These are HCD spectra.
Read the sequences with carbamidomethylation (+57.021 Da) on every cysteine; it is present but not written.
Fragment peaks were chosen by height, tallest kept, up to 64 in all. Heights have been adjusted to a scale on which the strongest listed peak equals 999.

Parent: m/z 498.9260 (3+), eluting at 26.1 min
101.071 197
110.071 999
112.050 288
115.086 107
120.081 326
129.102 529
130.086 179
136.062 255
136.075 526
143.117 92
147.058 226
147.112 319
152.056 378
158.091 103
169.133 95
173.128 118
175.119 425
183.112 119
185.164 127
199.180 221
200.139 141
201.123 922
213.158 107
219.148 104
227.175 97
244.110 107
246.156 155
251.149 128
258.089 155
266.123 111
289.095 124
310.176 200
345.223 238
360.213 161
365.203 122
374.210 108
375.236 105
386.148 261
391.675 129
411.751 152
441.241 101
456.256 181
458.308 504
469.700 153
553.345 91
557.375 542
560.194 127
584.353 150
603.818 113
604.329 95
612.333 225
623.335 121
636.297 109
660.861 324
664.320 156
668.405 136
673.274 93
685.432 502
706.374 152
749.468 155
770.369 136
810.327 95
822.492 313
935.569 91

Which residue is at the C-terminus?
The residue is arginine (R).

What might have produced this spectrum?
(+43.01)-MPCQLHQVIVAR
How sure: 0.99

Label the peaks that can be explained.
101.071: imm(Q); 110.071: imm(H); 147.058: a1; 158.091: y1-NH3; 175.119: y1; 185.164: int(VI-CO); 213.158: int(VI); 244.110: a2; 246.156: y2; 251.149: int(LH); 258.089: int(PC); 266.123: int(HQ); 289.095: int(CQ); 345.223: y3; 386.148: int(PCQ); 411.751: y7 2+; 458.308: y4; 469.700: b7 2+; 557.375: y5; 560.194: b4; 603.818: y10-NH3 2+; 612.333: y10 2+; 660.861: y11 2+; 668.405: y6-NH3; 673.274: b5; 685.432: y6; 810.327: b6; 822.492: y7; 935.569: y8